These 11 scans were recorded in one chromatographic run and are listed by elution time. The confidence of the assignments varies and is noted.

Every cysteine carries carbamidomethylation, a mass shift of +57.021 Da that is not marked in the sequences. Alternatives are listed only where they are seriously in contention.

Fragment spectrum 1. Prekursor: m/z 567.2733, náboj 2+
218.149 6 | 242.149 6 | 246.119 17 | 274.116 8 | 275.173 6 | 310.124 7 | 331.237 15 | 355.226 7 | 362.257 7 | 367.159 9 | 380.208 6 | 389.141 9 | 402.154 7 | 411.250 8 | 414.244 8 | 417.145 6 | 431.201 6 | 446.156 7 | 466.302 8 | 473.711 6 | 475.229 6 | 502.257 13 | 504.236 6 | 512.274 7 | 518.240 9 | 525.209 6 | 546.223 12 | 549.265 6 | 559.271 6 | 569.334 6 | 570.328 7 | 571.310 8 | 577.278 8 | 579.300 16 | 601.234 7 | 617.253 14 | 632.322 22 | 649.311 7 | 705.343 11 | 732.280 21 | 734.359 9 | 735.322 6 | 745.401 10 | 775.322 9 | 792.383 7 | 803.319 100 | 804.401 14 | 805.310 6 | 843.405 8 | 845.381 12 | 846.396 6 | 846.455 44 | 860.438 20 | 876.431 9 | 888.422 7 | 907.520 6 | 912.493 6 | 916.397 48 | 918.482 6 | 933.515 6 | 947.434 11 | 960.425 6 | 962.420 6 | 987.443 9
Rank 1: unidentified
Neutral mass: 1132.532 Da

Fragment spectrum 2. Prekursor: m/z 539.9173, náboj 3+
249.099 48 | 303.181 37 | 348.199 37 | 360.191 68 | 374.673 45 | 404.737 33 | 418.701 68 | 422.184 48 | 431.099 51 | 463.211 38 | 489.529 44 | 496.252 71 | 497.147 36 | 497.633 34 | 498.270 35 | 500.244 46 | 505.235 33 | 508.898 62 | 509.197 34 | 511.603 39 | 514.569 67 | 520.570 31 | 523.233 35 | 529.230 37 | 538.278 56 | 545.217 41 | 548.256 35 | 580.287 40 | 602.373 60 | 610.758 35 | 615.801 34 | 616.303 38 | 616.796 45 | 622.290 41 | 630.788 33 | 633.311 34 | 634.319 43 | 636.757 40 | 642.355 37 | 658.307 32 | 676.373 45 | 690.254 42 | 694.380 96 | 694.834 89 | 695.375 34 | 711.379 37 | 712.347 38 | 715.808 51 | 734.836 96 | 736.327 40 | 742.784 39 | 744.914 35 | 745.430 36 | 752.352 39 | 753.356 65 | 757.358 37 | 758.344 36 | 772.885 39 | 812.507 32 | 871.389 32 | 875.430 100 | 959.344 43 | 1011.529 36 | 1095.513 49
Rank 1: NN(+0.98)GTAHFLEHMAFK
Est. probability: 95%
Precursor error: -6.5 ppm
Share of listed intensity explained: 17%
From protein: Mitochondrial-processing peptidase subunit beta (PMPCB, O75439)
Taxon: Homo sapiens
Neutral mass: 1616.730 Da
Matched peaks: 496.252: y4 | 580.287: y9^2+ | 615.801: y10^2+ | 616.303: y10^2+ isotope | 633.311: y5 | 694.834: y12^2+ | 736.327: b13^2+ | 752.352: y13^2+ | 875.430: y7

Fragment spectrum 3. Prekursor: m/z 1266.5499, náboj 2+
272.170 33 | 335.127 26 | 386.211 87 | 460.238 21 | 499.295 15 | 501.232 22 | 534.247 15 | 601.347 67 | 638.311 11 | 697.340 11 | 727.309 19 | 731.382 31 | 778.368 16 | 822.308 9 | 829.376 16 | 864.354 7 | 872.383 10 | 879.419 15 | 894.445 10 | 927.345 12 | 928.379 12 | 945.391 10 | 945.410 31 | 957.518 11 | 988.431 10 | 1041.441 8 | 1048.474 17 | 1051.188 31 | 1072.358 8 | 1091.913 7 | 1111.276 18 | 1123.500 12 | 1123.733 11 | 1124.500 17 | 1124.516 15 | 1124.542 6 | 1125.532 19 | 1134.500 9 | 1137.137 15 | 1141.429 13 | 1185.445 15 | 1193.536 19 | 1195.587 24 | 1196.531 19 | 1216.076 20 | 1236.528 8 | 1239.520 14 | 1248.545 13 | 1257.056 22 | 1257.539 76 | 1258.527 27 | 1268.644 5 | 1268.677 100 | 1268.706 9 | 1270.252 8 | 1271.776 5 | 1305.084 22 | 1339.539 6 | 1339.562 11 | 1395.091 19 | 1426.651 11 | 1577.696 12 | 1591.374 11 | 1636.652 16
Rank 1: QLEETNNDYETADGGYMTLNPR as its M+1 isotope
Est. probability: 60%
Next best: QLEETNN(+0.98)DYETADGGYMTLNPR (confidence 10%); QLEETN(+0.98)NDYETADGGYMTLNPR (confidence 10%); another sequence or form (confidence 20%)
Neutral mass: 2531.085 Da (M+1 peak)
Matched peaks (first sequence): 272.170: y2 | 386.211: y3 | 499.295: y4 | 731.382: y6 | 894.445: y7 | 1257.539: precursor-NH3^2+

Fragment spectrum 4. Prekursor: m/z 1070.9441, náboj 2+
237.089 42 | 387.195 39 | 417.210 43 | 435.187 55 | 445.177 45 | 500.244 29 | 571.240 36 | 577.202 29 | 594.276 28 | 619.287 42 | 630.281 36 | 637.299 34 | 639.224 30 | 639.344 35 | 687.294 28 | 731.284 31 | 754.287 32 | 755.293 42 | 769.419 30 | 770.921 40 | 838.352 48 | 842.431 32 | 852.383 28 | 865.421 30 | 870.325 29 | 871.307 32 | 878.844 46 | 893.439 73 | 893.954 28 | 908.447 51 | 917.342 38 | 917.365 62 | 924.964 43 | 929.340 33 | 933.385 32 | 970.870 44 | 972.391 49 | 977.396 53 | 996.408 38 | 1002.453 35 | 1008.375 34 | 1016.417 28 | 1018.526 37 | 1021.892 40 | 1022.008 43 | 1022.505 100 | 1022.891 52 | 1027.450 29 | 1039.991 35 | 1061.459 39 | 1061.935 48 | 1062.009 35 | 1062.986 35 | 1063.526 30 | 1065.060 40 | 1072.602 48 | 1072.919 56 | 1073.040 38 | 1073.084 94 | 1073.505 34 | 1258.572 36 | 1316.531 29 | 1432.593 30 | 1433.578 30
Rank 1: VTWYCCGPTVYDASHMGH
Est. probability: 65%
Next best: another sequence or form (confidence 35%)
Neutral mass: 2139.874 Da
Matched peaks: 387.195: b3 | 754.287: y7 | 870.325: b6 | 917.365: y8 | 970.870: y16^2+ | 1016.417: y9 | 1061.935: precursor-H2O^2+

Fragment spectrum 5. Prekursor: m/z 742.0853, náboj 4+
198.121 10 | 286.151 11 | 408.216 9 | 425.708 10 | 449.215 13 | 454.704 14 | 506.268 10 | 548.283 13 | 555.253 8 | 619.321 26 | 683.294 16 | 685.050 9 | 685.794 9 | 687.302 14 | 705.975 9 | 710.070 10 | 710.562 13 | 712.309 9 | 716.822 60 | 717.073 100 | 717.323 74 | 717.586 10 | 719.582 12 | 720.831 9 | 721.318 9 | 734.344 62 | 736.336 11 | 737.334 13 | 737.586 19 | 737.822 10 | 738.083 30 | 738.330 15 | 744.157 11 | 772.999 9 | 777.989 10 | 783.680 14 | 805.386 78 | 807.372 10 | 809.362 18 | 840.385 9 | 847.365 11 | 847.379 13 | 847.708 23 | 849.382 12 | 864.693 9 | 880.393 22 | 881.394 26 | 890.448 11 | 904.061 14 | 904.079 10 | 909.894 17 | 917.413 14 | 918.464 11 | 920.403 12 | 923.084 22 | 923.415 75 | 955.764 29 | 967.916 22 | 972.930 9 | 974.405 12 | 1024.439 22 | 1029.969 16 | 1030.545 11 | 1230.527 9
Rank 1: TPGAVNACHLSCSALLQDNIADAVACAK and a calcium ion in place of two protons (+37.947 Da), position not fixed by the fragments
Est. probability: 90%
From protein: Lysozyme C (LYZ, P61626)
Taxon: Homo sapiens
Neutral mass: 2964.312 Da
Matched peaks: 449.215: y4 | 454.704: b9^2+ | 548.283: y5 | 619.321: y6 | 716.822: y27^4+ | 717.073: y27^4+ isotope | 717.323: y7-NH3 | 734.344: y7 | 737.586: precursor-H2O^4+ | 737.822: precursor-NH3^4+ | 805.386: y8 | 809.362: y22^3+ | 840.385: y16-H2O^2+ | 847.365: y23^3+ | 849.382: y16^2+ | 880.393: y24^3+ | 904.079: y25^3+ | 918.464: y9 | 920.403: y17-H2O^2+ | 923.084: y26^3+ | 972.930: y18^2+ | 1024.439: b19^2+

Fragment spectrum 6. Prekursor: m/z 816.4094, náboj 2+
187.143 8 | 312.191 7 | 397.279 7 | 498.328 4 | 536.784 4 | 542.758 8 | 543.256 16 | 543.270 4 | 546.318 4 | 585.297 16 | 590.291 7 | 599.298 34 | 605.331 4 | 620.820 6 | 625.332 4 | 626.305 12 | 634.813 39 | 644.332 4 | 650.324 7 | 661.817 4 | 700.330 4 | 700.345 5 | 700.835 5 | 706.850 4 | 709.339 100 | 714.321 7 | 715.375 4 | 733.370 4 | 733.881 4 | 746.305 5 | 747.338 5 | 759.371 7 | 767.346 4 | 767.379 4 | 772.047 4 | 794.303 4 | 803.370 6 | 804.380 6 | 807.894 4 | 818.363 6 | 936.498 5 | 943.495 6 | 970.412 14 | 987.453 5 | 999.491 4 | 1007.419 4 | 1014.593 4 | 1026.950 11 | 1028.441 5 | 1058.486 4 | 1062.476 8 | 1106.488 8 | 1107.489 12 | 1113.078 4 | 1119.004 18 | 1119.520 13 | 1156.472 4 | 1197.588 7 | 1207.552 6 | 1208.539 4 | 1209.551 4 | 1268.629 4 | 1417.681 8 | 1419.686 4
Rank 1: TLPLTGSTFHDQIAM
Est. probability: 55%
Next best: another sequence or form (confidence 45%)
Neutral mass: 1630.804 Da
Matched peaks: 187.143: a2 | 312.191: b3 | 700.835: y13-NH3^2+ | 709.339: y13^2+ | 714.321: y6 | 733.370: b14-NH3^2+ | 807.894: precursor-NH3^2+ | 1106.488: y10 | 1417.681: y13

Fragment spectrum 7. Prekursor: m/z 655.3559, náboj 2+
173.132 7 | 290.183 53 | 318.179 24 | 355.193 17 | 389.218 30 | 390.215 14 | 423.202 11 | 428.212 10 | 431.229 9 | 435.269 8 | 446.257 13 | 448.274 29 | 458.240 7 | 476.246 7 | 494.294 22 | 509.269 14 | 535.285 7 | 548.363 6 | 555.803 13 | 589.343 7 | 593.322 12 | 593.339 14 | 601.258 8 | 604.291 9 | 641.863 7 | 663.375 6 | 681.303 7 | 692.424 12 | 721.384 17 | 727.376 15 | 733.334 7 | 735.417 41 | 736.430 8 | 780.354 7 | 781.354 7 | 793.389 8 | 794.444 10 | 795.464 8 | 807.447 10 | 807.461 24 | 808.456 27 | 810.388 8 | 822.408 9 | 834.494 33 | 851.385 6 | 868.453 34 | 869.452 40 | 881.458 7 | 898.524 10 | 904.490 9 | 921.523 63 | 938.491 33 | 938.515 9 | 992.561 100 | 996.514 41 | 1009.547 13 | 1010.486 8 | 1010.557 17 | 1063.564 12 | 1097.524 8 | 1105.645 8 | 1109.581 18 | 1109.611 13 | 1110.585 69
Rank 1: SILQFQFAEVK
Est. probability: 80%
Next best: another sequence or form (confidence 20%)
Neutral mass: 1308.697 Da
Matched peaks: 446.257: y4 | 589.343: b5 | 593.322: y5 | 721.384: y6 | 868.453: y7 | 996.514: y8 | 1109.611: y9

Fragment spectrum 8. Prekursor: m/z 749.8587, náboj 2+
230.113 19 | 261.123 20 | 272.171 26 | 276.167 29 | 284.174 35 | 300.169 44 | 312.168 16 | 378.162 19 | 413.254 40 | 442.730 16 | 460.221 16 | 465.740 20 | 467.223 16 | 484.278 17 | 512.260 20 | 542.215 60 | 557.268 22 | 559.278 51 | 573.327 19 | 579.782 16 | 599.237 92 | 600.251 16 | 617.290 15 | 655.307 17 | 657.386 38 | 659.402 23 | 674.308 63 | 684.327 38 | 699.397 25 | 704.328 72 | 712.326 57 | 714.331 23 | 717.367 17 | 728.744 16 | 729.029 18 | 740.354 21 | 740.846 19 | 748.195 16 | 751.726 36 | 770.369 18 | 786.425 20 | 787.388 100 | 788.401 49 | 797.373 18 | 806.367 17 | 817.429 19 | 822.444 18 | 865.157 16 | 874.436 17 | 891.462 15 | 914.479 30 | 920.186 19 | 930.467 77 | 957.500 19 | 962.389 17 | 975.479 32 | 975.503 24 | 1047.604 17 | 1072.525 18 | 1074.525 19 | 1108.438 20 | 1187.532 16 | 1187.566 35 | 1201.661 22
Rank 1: (+26.02)-VWDDGIIDPADTR
Est. probability: 90%
Precursor error: -4.8 ppm
Share of listed intensity explained: 36%
From protein: Methylcrotonoyl-CoA carboxylase beta chain, mitochondrial (MCCC2, Q9HCC0)
Taxon: Homo sapiens
Neutral mass: 1497.703 Da
Matched peaks: 276.167: y2 | 284.174: a2 | 312.168: b2 | 542.215: b4 | 559.278: y5 | 599.237: b5 | 674.308: y6 | 684.327: a6 | 712.326: b6 | 740.846: precursor-H2O^2+ | 770.369: y7-NH3 | 787.388: y7 | 957.500: y9 | 1072.525: y10 | 1187.566: y11

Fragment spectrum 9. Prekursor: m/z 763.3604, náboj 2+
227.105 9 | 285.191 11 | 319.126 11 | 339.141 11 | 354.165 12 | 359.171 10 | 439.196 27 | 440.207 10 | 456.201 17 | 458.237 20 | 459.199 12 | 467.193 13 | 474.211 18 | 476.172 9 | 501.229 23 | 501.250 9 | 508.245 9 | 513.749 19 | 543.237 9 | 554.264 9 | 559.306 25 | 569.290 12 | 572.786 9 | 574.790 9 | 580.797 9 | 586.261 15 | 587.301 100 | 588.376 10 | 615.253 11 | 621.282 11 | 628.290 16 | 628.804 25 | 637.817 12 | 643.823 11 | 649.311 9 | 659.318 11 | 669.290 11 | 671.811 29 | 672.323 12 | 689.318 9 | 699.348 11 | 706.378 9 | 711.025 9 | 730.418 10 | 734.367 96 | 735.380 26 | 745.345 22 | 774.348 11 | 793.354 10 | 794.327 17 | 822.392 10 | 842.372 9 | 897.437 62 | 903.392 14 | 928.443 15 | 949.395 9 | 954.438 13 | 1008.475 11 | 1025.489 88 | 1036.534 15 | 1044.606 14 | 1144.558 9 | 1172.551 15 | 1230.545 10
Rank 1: KDTEIFYQFTSF
Est. probability: 99%
Precursor error: -4.9 ppm
Share of listed intensity explained: 57%
From protein: Prolyl endopeptidase (PREP, P48147)
Taxon: Homo sapiens
Neutral mass: 1524.706 Da
Matched peaks: 227.105: b2-NH3 | 354.165: y3 | 359.171: b6-NH3^2+ | 439.196: int(FYQ) | 440.207: b7-H2O^2+ | 456.201: b4-H2O | 474.211: b4 | 501.229: y4 | 559.306: a5 | 569.290: b5-H2O | 586.261: int(FYQF) | 587.301: b5 | 628.290: b10-H2O^2+ | 628.804: b10-NH3^2+ | 671.811: b11-H2O^2+ | 672.323: b11-NH3^2+ | 734.367: b6 | 774.348: y6-H2O | 897.437: b7 | 1008.475: b8-NH3 | 1025.489: b8 | 1144.558: a9 | 1172.551: b9

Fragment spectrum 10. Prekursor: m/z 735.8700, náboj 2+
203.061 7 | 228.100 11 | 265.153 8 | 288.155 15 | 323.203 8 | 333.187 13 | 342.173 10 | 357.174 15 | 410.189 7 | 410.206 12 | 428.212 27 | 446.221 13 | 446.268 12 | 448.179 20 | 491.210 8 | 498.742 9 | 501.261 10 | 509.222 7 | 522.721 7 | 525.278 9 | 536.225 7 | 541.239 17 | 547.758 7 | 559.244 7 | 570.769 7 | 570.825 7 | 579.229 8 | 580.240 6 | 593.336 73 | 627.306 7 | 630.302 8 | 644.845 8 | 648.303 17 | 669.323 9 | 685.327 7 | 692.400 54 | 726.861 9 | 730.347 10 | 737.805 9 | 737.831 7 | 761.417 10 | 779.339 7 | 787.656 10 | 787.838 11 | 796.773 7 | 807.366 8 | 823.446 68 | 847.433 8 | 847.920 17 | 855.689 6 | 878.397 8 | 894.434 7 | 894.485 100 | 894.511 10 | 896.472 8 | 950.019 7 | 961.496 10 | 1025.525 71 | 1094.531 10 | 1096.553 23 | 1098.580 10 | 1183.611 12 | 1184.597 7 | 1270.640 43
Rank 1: SISSAMAMVFLGTR
Est. probability: 99%
Precursor error: -7.9 ppm
Share of listed intensity explained: 61%
From protein: Leukocyte elastase inhibitor (SERPINB1, P30740)
Taxon: Homo sapiens
Neutral mass: 1469.725 Da
Matched peaks: 288.155: b3 | 333.187: y3 | 357.174: b4-H2O | 428.212: b5-H2O | 446.221: b5 | 446.268: y4 | 559.244: b6-H2O | 593.336: y5 | 627.306: y12-NH3^2+ | 630.302: b7-H2O | 648.303: b7 | 692.400: y6 | 726.861: precursor-H2O^2+ | 779.339: b8 | 823.446: y7 | 878.397: b9 | 894.485: y8 | 1025.525: y9 | 1096.553: y10 | 1183.611: y11 | 1270.640: y12

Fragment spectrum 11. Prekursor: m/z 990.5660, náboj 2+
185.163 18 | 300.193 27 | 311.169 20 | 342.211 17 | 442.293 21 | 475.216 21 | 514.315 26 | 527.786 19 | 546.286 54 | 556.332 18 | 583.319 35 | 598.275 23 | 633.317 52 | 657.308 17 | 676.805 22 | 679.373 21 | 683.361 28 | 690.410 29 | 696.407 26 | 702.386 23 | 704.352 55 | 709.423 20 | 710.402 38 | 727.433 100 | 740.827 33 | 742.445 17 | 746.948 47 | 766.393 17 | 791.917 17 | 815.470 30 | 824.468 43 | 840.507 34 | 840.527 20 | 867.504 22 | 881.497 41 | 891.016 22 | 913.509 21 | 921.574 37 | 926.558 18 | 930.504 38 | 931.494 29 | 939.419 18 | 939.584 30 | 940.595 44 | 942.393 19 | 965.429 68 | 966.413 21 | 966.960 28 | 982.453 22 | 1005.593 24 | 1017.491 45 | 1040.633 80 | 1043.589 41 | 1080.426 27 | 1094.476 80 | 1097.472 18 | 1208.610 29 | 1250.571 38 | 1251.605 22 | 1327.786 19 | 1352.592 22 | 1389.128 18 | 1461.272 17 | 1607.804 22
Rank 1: ALANNVLQLLDIQASQLR
Est. probability: 85%
Next best: another sequence or form (confidence 15%)
Precursor error: +0.5 ppm
Share of listed intensity explained: 15%
From protein: Abl interactor 1 (ABI1, Q8IZP0)
Taxon: Homo sapiens
Neutral mass: 1979.117 Da
Matched peaks: 583.319: b6 | 679.373: b7-NH3 | 690.410: y12-H2O^2+ | 696.407: b7 | 702.386: y6 | 815.470: y7 | 824.468: b8 | 930.504: y8 | 1043.589: y9

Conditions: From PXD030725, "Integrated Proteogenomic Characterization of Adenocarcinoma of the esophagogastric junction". The biological source of the sample is Homo sapiens. Proteomic and phosphoproteomic profiling of esophagogastric junction adenocarcinoma tumors and paired normal adjacent tissues from patients. The design supports tumor versus normal adjacent tissue comparisons and comparison of proteomic subtypes among tumors. Sample details: material: esophagogastric junction tissue. The protein sample was treated with trypsin for digestion. Data acquired on autoflex.